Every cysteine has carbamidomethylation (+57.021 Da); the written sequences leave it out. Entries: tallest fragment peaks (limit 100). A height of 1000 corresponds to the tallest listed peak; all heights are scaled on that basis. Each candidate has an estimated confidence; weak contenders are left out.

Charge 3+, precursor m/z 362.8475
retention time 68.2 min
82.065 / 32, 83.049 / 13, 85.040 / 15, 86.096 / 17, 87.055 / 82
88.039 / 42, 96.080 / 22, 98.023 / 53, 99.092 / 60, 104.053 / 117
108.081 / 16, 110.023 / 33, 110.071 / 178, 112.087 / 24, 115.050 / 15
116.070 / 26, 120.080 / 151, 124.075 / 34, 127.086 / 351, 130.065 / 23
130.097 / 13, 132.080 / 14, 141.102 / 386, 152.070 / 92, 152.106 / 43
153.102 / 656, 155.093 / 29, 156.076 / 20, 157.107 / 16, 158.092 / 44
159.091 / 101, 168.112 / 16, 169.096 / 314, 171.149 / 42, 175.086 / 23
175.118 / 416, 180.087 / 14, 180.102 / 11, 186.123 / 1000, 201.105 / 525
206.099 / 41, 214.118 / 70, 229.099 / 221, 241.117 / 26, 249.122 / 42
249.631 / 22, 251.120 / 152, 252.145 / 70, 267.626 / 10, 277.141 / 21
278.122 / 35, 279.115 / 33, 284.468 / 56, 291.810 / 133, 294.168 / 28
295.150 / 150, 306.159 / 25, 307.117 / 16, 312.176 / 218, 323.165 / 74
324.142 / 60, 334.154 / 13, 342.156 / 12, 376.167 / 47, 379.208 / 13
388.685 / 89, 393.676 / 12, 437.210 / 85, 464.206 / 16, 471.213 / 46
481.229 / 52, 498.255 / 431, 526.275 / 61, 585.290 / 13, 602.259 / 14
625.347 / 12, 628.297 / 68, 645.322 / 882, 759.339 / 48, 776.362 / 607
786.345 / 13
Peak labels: 175.118 y1 | 312.176 y2 | 498.255 y3 | 249.631 y3^2 | 645.322 y4 | 323.165 y4^2 | 776.362 y5 | 388.685 y5^2 | 437.210 y6^2 | 291.810 y6^3 | 214.118 b2 | 157.107 y1-H2O | 158.092 y1-NH3 | 294.168 y2-H2O | 295.150 y2-NH3 | 481.229 y3-NH3 | 241.117 y3-NH3^2 | 628.297 y4-NH3 | 759.339 y5-NH3 | 87.055 a1 | 186.123 a2 | 201.105 PM-CO internal | 229.099 PM internal | 251.120 MF-CO internal | 279.115 MF internal | 306.159 FW-CO internal | 324.142 WH internal | 334.154 FW internal | 376.167 PMF internal | 471.213 FWH internal | 104.053 Imm-M | 110.071 Imm-H | 112.087 Imm-R-NH3 | 120.080 Imm-F | 159.091 Imm-W
Call: NVPMFWHR (0.99)
Calculated mass: 1085.5229 Da
Matched intensity: 68%
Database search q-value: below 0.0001
Order not shown by the fragments: N1-V2

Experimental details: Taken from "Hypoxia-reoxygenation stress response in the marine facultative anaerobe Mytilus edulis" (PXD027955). This sample is of Mytilus edulis origin. Experimental condition: material: digestive gland mitochondria; extract: phosphoprotein enrichment; treatment: hypoxia-reoxygenation (10 min anoxia, 15 min reoxygenation). Proteolytic enzyme: trypsin. The data come from Q Exactive.